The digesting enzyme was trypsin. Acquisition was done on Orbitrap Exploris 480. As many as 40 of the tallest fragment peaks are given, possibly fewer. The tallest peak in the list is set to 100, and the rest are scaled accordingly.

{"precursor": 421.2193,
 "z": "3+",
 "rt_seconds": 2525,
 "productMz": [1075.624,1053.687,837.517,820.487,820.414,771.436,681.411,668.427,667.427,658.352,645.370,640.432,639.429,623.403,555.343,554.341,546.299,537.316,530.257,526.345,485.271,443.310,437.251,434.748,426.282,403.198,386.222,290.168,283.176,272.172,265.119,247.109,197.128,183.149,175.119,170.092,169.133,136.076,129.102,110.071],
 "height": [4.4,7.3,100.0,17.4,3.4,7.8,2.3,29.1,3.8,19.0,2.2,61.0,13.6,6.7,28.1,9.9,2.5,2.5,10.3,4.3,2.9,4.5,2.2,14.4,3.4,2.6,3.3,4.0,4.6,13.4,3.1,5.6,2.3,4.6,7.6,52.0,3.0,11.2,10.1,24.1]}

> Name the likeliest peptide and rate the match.
EYTPLKEEPR
Confidence: 0.99

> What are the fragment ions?
y5: 658.35
y7++: 434.75
y2: 272.17
Y immonium: 136.08
y4: 530.26
y6: 771.44
y1: 175.12
y7+++: 290.17
y6++: 386.22
a2: 265.12
y8++: 485.27